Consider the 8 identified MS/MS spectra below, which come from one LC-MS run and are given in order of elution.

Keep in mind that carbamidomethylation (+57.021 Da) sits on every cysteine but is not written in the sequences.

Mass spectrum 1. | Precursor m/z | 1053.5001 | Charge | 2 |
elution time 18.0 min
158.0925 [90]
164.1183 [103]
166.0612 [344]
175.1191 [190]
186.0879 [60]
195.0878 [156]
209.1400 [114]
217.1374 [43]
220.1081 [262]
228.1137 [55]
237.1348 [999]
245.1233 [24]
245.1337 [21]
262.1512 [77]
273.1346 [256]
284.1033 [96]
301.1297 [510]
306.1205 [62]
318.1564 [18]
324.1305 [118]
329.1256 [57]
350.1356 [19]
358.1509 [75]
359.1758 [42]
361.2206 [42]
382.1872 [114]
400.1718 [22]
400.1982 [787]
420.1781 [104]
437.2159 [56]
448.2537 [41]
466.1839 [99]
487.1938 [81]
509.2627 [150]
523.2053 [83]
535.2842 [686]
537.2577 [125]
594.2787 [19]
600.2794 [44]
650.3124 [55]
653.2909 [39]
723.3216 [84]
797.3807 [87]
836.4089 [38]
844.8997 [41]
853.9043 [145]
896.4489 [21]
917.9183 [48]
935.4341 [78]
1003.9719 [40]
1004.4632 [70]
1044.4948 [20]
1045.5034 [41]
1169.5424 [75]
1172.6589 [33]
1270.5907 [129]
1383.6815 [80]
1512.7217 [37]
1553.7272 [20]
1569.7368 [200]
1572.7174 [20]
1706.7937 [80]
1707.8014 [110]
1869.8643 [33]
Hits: {"VHYHGELTDGTVFDSSVSR": 0.99}
Calculated mass: 2104.9814 Da
Backbone bonds with an ion: 16 of 18
Fragment matches: 237.1348 is b(2) | 400.1982 is b(3) | 535.2842 is y(5) | 301.1297 is int. HY | 273.1346 is int. HY-28 | 1569.7368 is y(15) | 175.1191 is y(1) | 195.0878 is int. HG | 509.2627 is a(4) | 853.9043 is y(16)^2 | 1270.5907 is y(12) | 537.2577 is b(4) | 324.1305 is int. HGE | 382.1872 is b(3)-18 | 209.1400 is a(2) | 1707.8014 is y(16)+i | 158.0925 is y(1)-17 | 797.3807 is y(7) | 723.3216 is b(6) | 487.1938 is int. YHGE | 1706.7937 is y(16) | 1383.6815 is y(13) | 935.4341 is y(17)^2 | 262.1512 is y(2) | 358.1509 is int. YHG | 1169.5424 is y(11) | 306.1205 is int. HGE-18 | 437.2159 is int. HGEL | 650.3124 is y(6) | 361.2206 is y(3) | 448.2537 is y(4) | 844.8997 is y(16)-18^2 | 1003.9719 is y(18)^2 | 836.4089 is b(7) | 1512.7217 is y(14) | 1869.8643 is y(17) | 245.1233 is y(2)-17 | 896.4489 is y(8) | 1044.4948 is p-18^2 | 594.2787 is b(5) | 350.1356 is int. FDS

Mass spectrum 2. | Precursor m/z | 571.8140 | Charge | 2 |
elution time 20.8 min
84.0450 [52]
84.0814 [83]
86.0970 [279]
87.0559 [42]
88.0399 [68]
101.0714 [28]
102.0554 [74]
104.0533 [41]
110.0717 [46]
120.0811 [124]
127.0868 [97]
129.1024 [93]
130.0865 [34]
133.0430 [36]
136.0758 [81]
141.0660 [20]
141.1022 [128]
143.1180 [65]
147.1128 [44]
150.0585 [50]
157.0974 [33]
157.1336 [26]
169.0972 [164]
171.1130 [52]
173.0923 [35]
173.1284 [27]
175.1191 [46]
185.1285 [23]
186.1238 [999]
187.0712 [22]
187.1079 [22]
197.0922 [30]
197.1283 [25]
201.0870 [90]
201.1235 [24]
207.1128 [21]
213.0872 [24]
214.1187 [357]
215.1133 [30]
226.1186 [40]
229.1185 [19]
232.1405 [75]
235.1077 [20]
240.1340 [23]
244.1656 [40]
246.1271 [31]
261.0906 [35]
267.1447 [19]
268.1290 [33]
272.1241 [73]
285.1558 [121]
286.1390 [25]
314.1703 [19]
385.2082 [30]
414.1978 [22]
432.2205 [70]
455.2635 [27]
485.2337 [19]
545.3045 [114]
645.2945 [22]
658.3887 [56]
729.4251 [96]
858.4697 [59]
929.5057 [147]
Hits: {"NVAEAIIAERG": 0.99}
Calculated mass: 1141.6091 Da
Backbone bonds with an ion: 7 of 10
Fragment matches: 186.1238 is a(2) | 214.1187 is b(2) | 86.0970 is immonium L/I | 929.5057 is y(9) | 285.1558 is b(3) | 545.3045 is y(5) | 729.4251 is y(7) | 201.0870 is int. AE | 232.1405 is y(2) | 102.0554 is immonium E | 272.1241 is int. AEA | 432.2205 is y(4) | 143.1180 is int. VA-28 | 858.4697 is y(8) | 658.3887 is y(6) | 171.1130 is int. VA | 84.0450 is immonium E-18 | 87.0559 is a(1) | 173.0923 is int. AE-28 | 268.1290 is b(3)-17 | 385.2082 is int. AEAI | 215.1133 is y(2)-17 | 197.0922 is b(2)-17 | 157.1336 is int. AI-28 | 185.1285 is int. AI | 414.1978 is b(4) | 485.2337 is b(5) | 267.1447 is b(3)-18 | 314.1703 is int. EAI

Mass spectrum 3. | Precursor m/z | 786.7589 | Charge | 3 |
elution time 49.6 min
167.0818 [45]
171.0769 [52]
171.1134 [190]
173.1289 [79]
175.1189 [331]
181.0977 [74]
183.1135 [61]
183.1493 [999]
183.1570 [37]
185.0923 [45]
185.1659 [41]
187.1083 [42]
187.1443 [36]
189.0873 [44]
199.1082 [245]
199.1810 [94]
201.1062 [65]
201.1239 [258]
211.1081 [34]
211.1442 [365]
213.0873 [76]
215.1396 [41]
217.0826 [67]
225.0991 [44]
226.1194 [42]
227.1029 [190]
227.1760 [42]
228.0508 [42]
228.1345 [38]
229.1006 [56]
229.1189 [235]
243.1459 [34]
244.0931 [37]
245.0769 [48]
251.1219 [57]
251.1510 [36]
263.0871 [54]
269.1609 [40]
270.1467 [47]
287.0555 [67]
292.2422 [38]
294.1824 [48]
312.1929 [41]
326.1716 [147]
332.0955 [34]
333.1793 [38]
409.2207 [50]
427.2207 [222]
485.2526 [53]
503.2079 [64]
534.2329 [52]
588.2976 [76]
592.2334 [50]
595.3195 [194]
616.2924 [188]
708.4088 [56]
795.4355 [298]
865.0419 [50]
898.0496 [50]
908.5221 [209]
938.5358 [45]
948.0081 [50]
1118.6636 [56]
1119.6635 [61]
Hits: {"MFSHLPTPTLDPILSLSVAYR": 0.90}
Calculated mass: 2357.2453 Da
Backbone bonds with an ion: 9 of 20
Fragment matches: 175.1189 is y(1) | 795.4355 is y(7) | 427.2207 is int. PTLD | 908.5221 is y(8) | 595.3195 is y(5) | 616.2924 is b(5) | 326.1716 is int. LDP | 588.2976 is a(5) | 503.2079 is b(4) | 1119.6635 is y(10)+i | 251.1219 is a(2) | 1118.6636 is y(10) | 708.4088 is y(6) | 485.2526 is int. FSHL | 409.2207 is y(3) | 294.1824 is int. LPT-18 | 312.1929 is int. LPT

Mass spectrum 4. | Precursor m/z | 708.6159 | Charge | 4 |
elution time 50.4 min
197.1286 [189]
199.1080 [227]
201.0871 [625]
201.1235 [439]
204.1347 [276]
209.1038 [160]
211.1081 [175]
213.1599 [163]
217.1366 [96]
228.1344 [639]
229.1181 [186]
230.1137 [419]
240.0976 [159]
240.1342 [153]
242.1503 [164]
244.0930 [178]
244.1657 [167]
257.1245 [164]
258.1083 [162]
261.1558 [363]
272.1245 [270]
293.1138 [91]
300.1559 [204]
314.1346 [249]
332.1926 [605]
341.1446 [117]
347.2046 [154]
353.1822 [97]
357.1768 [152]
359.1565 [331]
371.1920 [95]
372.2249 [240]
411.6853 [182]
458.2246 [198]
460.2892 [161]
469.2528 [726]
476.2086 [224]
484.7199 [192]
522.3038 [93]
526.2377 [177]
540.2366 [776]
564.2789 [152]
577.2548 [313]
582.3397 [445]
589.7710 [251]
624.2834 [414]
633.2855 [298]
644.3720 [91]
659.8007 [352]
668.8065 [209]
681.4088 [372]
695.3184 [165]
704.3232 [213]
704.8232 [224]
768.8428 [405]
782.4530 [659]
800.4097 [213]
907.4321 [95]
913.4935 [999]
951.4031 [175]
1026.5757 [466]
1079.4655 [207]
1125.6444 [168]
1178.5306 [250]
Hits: {"GIPTDLHEEEQVSAAEVIMTVLHAGGK": 0.90}
Calculated mass: 2830.4171 Da
Backbone bonds with an ion: 10 of 26
Fragment matches: 913.4935 is y(9) | 469.2528 is y(5) | 782.4530 is y(8) | 332.1926 is y(4) | 1026.5757 is y(10) | 582.3397 is y(6) | 230.1137 is int. SAA | 681.4088 is y(7) | 261.1558 is y(3) | 359.1565 is int. SAAE | 204.1347 is y(2) | 272.1245 is int. AAE | 314.1346 is int. PTD | 300.1559 is int. AEV | 1125.6444 is y(11) | 357.1768 is int. EQV | 564.2789 is int. PTDLH | 371.1920 is int. AAEV

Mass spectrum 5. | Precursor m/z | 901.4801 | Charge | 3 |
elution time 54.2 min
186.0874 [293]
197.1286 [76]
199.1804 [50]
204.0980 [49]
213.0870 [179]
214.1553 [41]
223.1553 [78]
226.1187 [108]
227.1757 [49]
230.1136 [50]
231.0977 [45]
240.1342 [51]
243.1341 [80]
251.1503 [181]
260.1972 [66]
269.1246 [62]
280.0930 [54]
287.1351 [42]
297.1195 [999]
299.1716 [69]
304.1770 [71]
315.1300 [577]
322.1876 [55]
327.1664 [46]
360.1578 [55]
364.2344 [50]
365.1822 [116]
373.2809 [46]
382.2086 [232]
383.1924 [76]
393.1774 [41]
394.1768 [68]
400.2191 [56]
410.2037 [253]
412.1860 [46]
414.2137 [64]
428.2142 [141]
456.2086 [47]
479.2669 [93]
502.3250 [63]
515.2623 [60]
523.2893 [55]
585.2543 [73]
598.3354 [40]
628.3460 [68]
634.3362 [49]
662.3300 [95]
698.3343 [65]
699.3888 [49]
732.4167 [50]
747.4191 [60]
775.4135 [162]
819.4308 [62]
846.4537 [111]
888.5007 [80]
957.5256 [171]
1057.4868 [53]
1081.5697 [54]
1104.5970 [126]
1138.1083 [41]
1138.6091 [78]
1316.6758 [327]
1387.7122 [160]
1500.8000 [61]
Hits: {"EGQILFTYLHLAPDFPQTEELIK": 0.99}
Calculated mass: 2701.4003 Da
Backbone bonds with an ion: 13 of 22
Fragment matches: 297.1195 is b(3)-18 | 315.1300 is b(3) | 1316.6758 is y(11) | 186.0874 is int. GQ | 410.2037 is b(4)-18 | 251.1503 is int. LH | 213.0870 is int. PD | 957.5256 is y(8) | 1387.7122 is y(12) | 428.2142 is b(4) | 1104.5970 is y(9) | 226.1187 is int. PQ | 479.2669 is y(8)^2 | 243.1341 is int. EL | 223.1553 is int. LH-28 | 1138.6091 is y(19)^2+i | 585.2543 is int. PQTEE | 299.1716 is int. GQI | 394.1768 is int. FTY-18 | 260.1972 is y(2) | 698.3343 is int. PQTEEL | 414.2137 is int. YLH | 502.3250 is y(4) | 819.4308 is y(14)^2 | 1500.8000 is y(13) | 515.2623 is int. TYLH | 400.2191 is a(4) | 322.1876 is int. HLA | 523.2893 is b(5)-18 | 360.1578 is int. PDF | 1081.5697 is y(18)^2 | 364.2344 is int. LHL | 230.1136 is int. QT | 732.4167 is y(6) | 199.1804 is int. IL-28 | 227.1757 is int. IL | 456.2086 is int. PQTE | 327.1664 is int. PQT | 412.1860 is int. FTY | 373.2809 is y(3) | 231.0977 is int. TE | 287.1351 is a(3) | 1138.1083 is y(19)^2

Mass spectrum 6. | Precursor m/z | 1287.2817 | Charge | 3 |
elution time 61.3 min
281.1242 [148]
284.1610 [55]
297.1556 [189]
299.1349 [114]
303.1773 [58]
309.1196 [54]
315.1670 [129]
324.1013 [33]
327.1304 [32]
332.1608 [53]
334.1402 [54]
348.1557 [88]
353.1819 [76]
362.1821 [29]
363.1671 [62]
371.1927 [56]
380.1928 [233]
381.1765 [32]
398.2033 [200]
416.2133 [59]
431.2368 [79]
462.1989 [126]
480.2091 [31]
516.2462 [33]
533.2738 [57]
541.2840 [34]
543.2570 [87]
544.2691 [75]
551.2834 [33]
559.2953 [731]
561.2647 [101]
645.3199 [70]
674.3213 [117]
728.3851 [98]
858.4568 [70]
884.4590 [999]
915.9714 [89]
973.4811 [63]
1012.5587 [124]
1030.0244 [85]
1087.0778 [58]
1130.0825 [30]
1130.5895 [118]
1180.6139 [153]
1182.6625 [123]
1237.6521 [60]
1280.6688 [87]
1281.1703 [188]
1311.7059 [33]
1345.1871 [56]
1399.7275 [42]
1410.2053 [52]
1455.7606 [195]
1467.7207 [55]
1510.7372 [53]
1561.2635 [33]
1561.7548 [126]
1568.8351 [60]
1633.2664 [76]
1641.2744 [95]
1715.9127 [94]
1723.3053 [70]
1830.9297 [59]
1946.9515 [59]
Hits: {"VNTTYCTSDEESLTSLLDDFIGSEGLKPIDQQQR": 0.99}
Calculated mass: 3858.8106 Da
Backbone bonds with an ion: 23 of 33
Fragment matches: 884.4590 is y(7) | 559.2953 is y(4) | 398.2033 is b(4)-18 | 1455.7606 is y(13) | 297.1556 is b(3)-18 | 1281.1703 is y(23)^2+i | 1180.6139 is y(21)^2 | 315.1670 is b(3) | 1012.5587 is y(8) | 1182.6625 is y(10) | 674.3213 is y(5) | 561.2647 is b(5)-18 | 728.3851 is y(13)^2 | 1641.2744 is y(29)^2 | 1715.9127 is y(15) | 915.9714 is y(16)^2 | 1280.6688 is y(23)^2 | 1030.0244 is y(18)^2 | 431.2368 is y(3) | 858.4568 is y(15)^2 | 973.4811 is y(17)^2 | 1568.8351 is y(14) | 416.2133 is b(4) | 1830.9297 is y(16) | 303.1773 is y(2) | 1345.1871 is y(24)^2 | 1510.7372 is y(27)^2 | 541.2840 is y(4)-18 | 1311.7059 is y(11) | 324.1013 is int. YC | 1561.2635 is y(28)^2 | 480.2091 is int. NTTY | 1130.0825 is y(20)^2

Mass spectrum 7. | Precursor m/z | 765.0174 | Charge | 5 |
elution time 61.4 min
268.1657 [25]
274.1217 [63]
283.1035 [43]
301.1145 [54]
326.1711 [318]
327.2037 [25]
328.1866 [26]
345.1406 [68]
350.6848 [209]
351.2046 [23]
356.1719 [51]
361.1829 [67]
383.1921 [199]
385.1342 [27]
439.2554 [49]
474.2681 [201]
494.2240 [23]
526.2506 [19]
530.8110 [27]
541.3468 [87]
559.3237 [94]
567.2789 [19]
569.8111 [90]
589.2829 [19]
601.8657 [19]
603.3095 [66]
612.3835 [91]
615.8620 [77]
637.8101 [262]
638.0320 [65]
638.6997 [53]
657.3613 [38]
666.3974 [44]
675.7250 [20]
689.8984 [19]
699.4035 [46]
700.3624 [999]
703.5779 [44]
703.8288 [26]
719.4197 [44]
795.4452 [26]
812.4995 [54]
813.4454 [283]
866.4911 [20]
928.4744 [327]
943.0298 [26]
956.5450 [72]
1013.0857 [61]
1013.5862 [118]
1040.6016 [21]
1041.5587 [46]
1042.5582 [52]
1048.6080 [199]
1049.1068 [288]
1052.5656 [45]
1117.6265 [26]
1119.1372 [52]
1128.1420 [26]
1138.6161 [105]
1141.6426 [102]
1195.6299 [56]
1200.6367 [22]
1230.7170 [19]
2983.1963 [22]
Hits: {"LVKPHGTVLDGIFGLLHNIAWTNEGPIDLPELADR": 0.90}
Calculated mass: 3820.0312 Da
Backbone bonds with an ion: 16 of 34
Fragment matches: 700.3624 is y(6) | 928.4744 is y(8) | 326.1711 is int. PID | 1049.1068 is b(20)^2+i | 813.4454 is y(7) | 350.6848 is y(6)^2 | 474.2681 is y(4) | 383.1921 is int. GPID | 1048.6080 is b(20)^2 | 1013.5862 is b(19)^2+i | 1138.6161 is y(10) | 1141.6426 is b(21)^2 | 559.3237 is b(11)^2 | 569.8111 is y(10)^2 | 615.8620 is b(12)^2 | 956.5450 is b(18)^2 | 345.1406 is int. TNE | 361.1829 is y(3) | 603.3095 is y(5) | 638.0320 is b(18)^3 | 1013.0857 is b(19)^2 | 1195.6299 is y(11) | 301.1145 is int. NEG | 1042.5582 is y(9)+i | 439.2554 is int. PIDL | 1041.5587 is y(9) | 699.4035 is b(20)^3 | 283.1035 is int. NEG-18 | 530.8110 is b(10)^2 | 328.1866 is int. VLD | 1117.6265 is b(11) | 268.1657 is int. GPI | 675.7250 is b(19)^3 | 1230.7170 is b(12) | 526.2506 is int. PELAD

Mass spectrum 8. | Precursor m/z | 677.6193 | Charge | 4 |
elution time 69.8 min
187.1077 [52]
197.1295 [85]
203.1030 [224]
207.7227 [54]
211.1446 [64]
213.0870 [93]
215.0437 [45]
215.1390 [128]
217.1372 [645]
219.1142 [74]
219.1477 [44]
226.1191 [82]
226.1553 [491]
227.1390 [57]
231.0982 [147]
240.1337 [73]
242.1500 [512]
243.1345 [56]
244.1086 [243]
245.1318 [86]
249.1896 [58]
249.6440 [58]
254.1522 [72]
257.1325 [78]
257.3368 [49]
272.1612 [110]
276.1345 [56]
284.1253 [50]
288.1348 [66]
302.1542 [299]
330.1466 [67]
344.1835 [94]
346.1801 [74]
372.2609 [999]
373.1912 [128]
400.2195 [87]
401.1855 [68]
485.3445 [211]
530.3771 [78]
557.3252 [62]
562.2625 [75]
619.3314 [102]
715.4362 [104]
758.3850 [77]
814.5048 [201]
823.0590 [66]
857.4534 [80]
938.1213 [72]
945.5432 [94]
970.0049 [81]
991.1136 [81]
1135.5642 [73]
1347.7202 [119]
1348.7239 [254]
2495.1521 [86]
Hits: {"SALQFAASVAGLMITTEAMVTELPKK": 0.90}
Calculated mass: 2706.4336 Da
Backbone bonds with an ion: 8 of 25
Fragment matches: 372.2609 is y(3) | 242.1500 is int. AGL | 302.1542 is int. GLM | 485.3445 is y(4) | 814.5048 is y(7) | 373.1912 is int. AGLM | 1347.7202 is y(12) | 272.1612 is b(3) | 715.4362 is y(6) | 344.1835 is int. TEL | 945.5432 is y(8) | 400.2195 is b(4) | 857.4534 is b(9)-18 | 758.3850 is b(8)-18 | 346.1801 is int. MIT | 254.1522 is b(3)-18

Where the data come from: Species sampled: Vibrio anguillarum. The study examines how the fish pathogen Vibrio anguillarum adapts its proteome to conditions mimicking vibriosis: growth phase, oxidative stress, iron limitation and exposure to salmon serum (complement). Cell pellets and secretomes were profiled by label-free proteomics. The digestion used trypsin. Setup: Q Exactive, HCD.